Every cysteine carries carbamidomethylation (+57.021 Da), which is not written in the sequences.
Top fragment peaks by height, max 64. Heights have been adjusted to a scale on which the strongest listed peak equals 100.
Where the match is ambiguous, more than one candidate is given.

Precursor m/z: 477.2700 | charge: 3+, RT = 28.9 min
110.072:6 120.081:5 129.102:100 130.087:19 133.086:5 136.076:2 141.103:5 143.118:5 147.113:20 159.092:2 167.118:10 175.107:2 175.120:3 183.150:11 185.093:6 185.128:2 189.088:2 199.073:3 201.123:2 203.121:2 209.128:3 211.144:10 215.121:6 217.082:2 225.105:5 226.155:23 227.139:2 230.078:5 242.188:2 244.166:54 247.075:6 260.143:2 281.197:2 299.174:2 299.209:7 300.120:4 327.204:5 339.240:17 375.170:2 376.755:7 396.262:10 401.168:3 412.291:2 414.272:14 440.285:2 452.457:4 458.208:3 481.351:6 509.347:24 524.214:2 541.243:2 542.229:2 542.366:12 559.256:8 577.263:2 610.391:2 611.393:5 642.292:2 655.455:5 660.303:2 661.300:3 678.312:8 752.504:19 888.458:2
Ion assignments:
147.11 y1 +K
244.17 y2 +P
414.27 y4 +GI
542.37 y5 +K
655.46 y6 +L
752.50 y7 +P
376.76 y7²⁺
260.14 b2 +KM
375.17 b3 +D
577.26 b5 +TT
678.31 b6 +T
888.46 b8 +PL
129.10 y1-H2O
130.09 y1-NH3
226.16 y2-H2O
227.14 y2-NH3
339.24 y3-H2O
396.26 y4-H2O
458.21 b4-H2O
559.26 b5-H2O
660.30 b6-H2O
299.21 internal LKG
412.29 internal LKGI
440.29 internal TPLK
509.35 internal PLKGI
Rank 1: KMDTTTPLKGIPK
Probability correct: 0.90
Next best: none found
Formula: C63H112N16O19S | Theoretical neutral mass: 1428.8010 Da | Backbone bonds with an ion: 9 of 12 | Organism: Homo sapiens | Order not shown by the fragments: K1-M2, G10-I11

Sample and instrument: Material from Homo sapiens was analysed. Peptides were produced with trypsin as the protease. Ion dissociation was performed by HCD.